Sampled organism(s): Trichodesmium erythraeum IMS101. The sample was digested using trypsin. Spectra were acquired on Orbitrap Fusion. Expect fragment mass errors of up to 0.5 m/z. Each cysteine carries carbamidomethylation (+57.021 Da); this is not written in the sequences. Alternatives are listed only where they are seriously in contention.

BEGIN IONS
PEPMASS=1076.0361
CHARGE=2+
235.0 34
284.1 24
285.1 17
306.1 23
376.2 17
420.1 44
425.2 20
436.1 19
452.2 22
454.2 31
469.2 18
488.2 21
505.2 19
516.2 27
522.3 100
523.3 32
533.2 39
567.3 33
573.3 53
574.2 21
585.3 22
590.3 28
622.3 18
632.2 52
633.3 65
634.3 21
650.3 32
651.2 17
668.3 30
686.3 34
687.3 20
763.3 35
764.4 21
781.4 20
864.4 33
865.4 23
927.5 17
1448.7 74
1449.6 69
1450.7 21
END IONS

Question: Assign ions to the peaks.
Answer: y3 at 425.2, y4 at 522.3, y5 at 650.3, y6 at 763.3, y7 at 864.4, y13 at 1448.7, y14^2+ at 781.4, b2 at 235.0, b3 at 306.1, b4 at 420.1, b5 at 533.2, b6 at 590.3, y5-18 at 632.2, y5-17 at 633.3, b5-17 at 516.2, b6-17 at 573.3, b7-17 at 686.3, a5 or y4-17 at 505.2, y4 isotope at 523.3, b6-17 isotope at 574.2, y5-17 isotope at 634.3, y5 isotope at 651.2, y6 isotope at 764.4, y7 isotope at 865.4, y13 isotope at 1449.6

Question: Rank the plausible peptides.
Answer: SM(ox)ANIGIPDASTITIQPYDK, very high, 99%

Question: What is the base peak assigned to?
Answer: m/z 522.3 is identified as y4, representing the last 4 residues (PYDK), charge 1+.

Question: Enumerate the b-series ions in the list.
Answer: b2, b3, b4, b5 and b6.